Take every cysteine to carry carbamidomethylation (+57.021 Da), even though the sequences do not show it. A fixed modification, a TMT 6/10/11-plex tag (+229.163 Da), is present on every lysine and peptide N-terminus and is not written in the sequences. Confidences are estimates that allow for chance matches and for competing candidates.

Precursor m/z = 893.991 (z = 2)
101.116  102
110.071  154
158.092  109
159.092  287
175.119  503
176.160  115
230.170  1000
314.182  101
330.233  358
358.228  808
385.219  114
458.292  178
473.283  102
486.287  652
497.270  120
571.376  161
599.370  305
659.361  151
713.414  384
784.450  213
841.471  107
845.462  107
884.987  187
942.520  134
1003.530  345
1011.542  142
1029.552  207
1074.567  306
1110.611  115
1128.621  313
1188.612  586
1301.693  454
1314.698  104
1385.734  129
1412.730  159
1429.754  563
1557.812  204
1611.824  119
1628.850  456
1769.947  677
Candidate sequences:
  QQLNAGTSVWAAGVR (99%)
PTMs: only the fixed ones
Elemental formula: C75[13C]4H128N23[15N]O23
From protein: Type II NADH:quinone oxidoreductase (SAV0941, Q99VE0)
Residues: 252-266
Species: Staphylococcus aureus
Observed mass: 1785.967 Da
Marked peaks: [(230.17, "intact tag"), (358.23, "b1"), (486.29, "b2"), (1188.61, "y12"), (1429.75, "y14"), (175.12, "y1"), (1301.69, "y13"), (713.41, "b4"), (330.23, "a1"), (1003.53, "y10"), (1128.62, "b9"), (1074.57, "y11"), (599.37, "b3"), (159.09, "Imm-W"), (784.45, "b5"), (1029.55, "b8"), (884.99, "precursor-H2O++"), (458.29, "a2"), (571.38, "a3"), (1412.73, "y14-NH3"), (659.36, "y6"), (1011.54, "b8-H2O"), (942.52, "b7"), (1385.73, "b11"), (1110.61, "b9-H2O"), (385.22, "y4-NH3"), (158.09, "y1-NH3"), (845.46, "y8"), (841.47, "b6"), (1314.70, "b10"), (473.28, "y5"), (314.18, "y3-NH3")]

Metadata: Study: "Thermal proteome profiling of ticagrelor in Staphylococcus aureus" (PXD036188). The sample analysed here came from Staphylococcus aureus. Enzyme: trypsin. Spectra from Q Exactive.